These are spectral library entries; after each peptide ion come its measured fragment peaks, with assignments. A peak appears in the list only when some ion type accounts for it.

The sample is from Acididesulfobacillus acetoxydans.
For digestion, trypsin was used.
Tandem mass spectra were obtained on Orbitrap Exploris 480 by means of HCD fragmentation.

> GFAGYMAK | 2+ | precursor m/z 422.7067
104.054	4	imm M
120.081	61	imm F
129.067	2	internal-AG
129.103	14	y1-H2O
130.087	4	y1-NH3
136.076	15	imm Y
147.114	7	y1
177.103	100	a2
193.099	1	internal-GY-CO
200.141	2	y2-H2O
201.122	1	y2-NH3
205.098	26	b2
218.151	17	y2
221.094	3	internal-GY
276.136	2	b3
292.131	13	internal-AGY
349.193	14	y3
352.134	6	internal-GYM
512.255	7	y4
569.278	27	y5
640.315	58	y6
Reliability: 0.99

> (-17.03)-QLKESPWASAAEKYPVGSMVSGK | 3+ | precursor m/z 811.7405
104.053	13	imm M
129.103	100	y1-H2O
136.076	51	imm Y
147.113	12	y1
207.113	13	b2-H2O
291.166	20	y3
390.235	10	y4
431.230	29	y9(2+)
464.255	12	b4-H2O
482.259	14	b4
665.325	21	y7
666.333	21	b6
777.879	12	b14-H2O(2+)
786.890	13	b14(2+)
787.389	18	b14(2+)+i
791.395	14	y16(2+)
806.078	9	precursor-NH3(3+)
861.455	93	y9
923.460	9	b8
924.467	14	y18-NH3(2+)
932.966	20	y18(2+)
1024.515	26	y10
1041.003	16	y20(2+)
1152.592	11	y11
1281.611	15	b12
Reliability: 0.90

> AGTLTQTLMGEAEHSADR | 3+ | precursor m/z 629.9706
101.072	12	a2
102.056	15	imm E
104.054	15	imm M
110.072	28	imm H
175.120	50	y1
187.145	39	internal-TL-CO
202.121	13	a3
212.105	42	b3-H2O
215.140	30	internal-TL
230.115	99	b3
313.154	23	internal-TQT-H2O
325.190	22	b4-H2O
331.163	22	internal-TQT
426.237	33	b5-H2O
444.246	12	b5
448.215	33	y4
486.219	22	y9(2+)
551.736	55	y10(2+)
585.280	45	y5
608.276	34	y11(2+)
658.798	64	y12(2+)
713.830	23	y13-H2O(2+)
714.315	64	y6
722.837	18	y13(2+)
764.357	23	b15(2+)
773.358	56	y14(2+)
785.363	44	y7
829.895	12	y15(2+)
971.421	100	y9
1102.469	71	y10
1215.544	26	y11
1316.597	22	y12
Reliability: 0.99